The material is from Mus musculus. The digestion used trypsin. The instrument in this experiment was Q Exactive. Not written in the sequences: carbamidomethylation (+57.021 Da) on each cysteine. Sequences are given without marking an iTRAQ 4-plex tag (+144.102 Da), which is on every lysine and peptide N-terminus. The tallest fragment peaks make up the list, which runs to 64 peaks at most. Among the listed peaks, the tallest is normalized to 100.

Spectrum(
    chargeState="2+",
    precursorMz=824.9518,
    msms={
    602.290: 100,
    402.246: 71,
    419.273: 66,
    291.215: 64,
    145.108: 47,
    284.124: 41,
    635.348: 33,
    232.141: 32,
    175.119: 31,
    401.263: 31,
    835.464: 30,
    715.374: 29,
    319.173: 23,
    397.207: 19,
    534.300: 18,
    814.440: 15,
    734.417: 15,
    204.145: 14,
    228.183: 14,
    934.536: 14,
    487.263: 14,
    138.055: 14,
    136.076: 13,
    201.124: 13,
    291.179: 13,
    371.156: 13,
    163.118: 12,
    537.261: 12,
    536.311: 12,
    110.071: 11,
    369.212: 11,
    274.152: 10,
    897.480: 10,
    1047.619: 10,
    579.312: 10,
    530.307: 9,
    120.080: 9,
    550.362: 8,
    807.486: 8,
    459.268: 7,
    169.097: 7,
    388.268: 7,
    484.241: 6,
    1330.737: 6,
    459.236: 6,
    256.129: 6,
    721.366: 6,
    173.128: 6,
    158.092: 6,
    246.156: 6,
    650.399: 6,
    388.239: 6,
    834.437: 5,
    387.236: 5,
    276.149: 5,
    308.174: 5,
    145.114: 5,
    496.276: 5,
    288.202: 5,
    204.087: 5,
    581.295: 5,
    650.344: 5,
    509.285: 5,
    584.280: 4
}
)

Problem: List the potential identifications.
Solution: SSPADLVTVTDQK
Assignment confidence: 99%

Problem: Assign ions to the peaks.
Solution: tag ion at 145.11; internal PA at 169.10; internal VT-CO at 173.13; internal VT at 201.12; a1 at 204.15; b1 at 232.14; internal SPA at 256.13; internal PAD at 284.12; a2 at 291.18; y1 at 291.22; b2 at 319.17; internal SPAD at 371.16; internal PADL at 397.21; y2-H2O at 401.26; y2-NH3 at 402.25; y2 at 419.27; a4 at 459.27; b4 at 487.26; internal PADLV at 496.28; y3 at 534.30; b5-H2O at 584.28; b5 at 602.29; y4 at 635.35; b6 at 715.37; y5 at 734.42; b7 at 814.44; y6 at 835.46; b8-H2O at 897.48; y7 at 934.54; y8 at 1047.62; y11 at 1330.74

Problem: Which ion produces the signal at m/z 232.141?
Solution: m/z 232.141 represents b1, namely the first residue (S), charge 1+.